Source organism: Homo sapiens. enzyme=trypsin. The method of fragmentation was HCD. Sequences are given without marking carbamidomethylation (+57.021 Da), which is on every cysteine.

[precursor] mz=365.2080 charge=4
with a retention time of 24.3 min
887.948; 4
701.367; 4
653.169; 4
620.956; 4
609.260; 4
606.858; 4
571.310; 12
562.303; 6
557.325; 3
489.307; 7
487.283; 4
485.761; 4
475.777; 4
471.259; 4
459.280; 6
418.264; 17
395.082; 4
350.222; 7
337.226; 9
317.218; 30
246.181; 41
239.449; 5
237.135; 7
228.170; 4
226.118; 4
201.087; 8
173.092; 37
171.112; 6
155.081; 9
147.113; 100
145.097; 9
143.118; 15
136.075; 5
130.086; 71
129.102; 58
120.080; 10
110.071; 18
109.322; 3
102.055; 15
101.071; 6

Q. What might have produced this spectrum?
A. AEDRERLVATAVK
Match confidence: 99%

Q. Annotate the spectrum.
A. 102.055 (Imm-E); 129.102 (y1-18); 130.086 (y1-17); 143.118 (internal VA-28); 147.113 (y1); 171.112 (internal VA); 173.092 (a2); 201.087 (b2); 228.170 (y2-18); 246.181 (y2); 317.218 (y3); 418.264 (y4); 489.307 (y5)

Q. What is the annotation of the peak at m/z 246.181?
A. Ion: y2. m/z: 246.181. Corresponds to the last 2 residues (VK), charge 1+.

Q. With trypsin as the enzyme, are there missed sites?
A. 2 missed, following R4 and R6.

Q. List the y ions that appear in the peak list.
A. y1, y2, y3, y4 and y5.

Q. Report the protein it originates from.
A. Dehydrogenase/reductase SDR family member 4 (DHRS4, Q9BTZ2), residues 93 to 105.